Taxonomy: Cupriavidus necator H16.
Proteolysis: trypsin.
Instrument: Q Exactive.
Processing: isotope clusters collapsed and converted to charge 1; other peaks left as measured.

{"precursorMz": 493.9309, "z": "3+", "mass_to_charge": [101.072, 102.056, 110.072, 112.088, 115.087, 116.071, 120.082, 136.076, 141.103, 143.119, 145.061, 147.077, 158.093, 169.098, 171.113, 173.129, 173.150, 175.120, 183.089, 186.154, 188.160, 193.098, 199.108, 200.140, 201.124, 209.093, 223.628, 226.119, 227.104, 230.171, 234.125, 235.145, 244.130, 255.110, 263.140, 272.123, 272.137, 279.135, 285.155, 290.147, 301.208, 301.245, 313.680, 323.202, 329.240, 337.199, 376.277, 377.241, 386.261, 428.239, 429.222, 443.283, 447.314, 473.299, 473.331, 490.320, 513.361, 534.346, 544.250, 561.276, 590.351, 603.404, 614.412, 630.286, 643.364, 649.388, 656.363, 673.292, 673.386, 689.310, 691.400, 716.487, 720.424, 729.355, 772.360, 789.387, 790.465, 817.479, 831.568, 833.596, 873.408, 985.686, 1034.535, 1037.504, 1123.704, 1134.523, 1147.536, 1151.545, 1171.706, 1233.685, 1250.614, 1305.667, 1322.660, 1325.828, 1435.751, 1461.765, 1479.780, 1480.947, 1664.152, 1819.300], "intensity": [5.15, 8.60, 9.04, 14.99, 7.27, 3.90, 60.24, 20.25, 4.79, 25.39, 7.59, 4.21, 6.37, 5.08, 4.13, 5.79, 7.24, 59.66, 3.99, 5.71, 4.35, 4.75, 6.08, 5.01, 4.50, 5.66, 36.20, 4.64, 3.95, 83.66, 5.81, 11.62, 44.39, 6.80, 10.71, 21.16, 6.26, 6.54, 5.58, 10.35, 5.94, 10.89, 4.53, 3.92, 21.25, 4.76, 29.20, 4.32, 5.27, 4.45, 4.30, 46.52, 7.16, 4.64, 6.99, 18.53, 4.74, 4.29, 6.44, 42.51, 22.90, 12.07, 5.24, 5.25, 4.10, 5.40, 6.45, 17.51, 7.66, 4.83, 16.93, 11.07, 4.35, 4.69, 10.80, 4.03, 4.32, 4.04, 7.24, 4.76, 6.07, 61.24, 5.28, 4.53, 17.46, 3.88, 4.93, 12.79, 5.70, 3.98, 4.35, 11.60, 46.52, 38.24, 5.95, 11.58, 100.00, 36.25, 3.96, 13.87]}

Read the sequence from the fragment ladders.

A precursor at m/z 493.9309 with charge 3+ means a neutral mass of 1478.771 Da.

y ions in order from the C-terminus, measured from water plus a proton (19.018):
y1 175.120: +156.102 = R
y2 290.147: +115.027 = D
y4 561.276: +271.129 = a gap that could be D + R
y6 789.387: +228.111 = a gap that could be D + L/I, or E + V, or M + P
y8 1037.504: +248.117 = a gap that could be F + T
y9 1151.545: +114.041 = N
Delta (MH+ - last y): 328.23 = V with the terminal +229.16

b-ion ladder, read starting at the N-terminus, from a single proton (1.007):
b1 329.240: +328.233 = V with the terminal +229.16
b2 443.283: +114.043 = N
b3 590.351: +147.068 = F
b4 691.400: +101.049 = T
b5 790.465: +99.065 = V
b7 1034.535: +244.070 = a gap that could be D + E, or M(+15.99) + P
b9 1305.667: +271.132 = a gap that could be D + R
End of the b ladder to MH+ - H2O: 156.10 = R

Given the precursor mass, the b ion at 790.465 and the y ion at 561.276 break bonds that are 129.04 apart: E
Given the precursor mass, the b ion at 1034.535 and the y ion at 561.276 break bonds that are 115.03 apart: D
Given the precursor mass, the b ion at 1034.535 and the y ion at 290.147 break bonds that are 156.10 apart: R

The peptide matched here is (+229.16)-VNFTVEDRDR; its mass is calculated as 1478.768 Da.

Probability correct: 99%
Marked peaks: y1 = 175.12 | y2 = 290.15 | y3^2+ = 223.63 | y4 = 561.28 | y6 = 789.39 | y8 = 1037.50 | y9 = 1151.55 | b1 = 329.24 | b2 = 443.28 | b3 = 590.35 | b4 = 691.40 | b5 = 790.47 | b7 = 1034.54 | b9 = 1305.67 | y1-NH3 = 158.09 | y2-H2O = 272.14 | y3-H2O = 428.24 | y3-NH3 = 429.22 | y4-NH3 = 544.25 | y5-NH3 = 673.29 | y6-NH3 = 772.36 | y7-NH3 = 873.41 | y9-NH3 = 1134.52 | b4-H2O = 673.39 | a1 = 301.25 | precursor = 1479.78 | immonium E = 102.06 | immonium R-NH3 = 112.09 | immonium F = 120.08 | cleaved tag = 230.17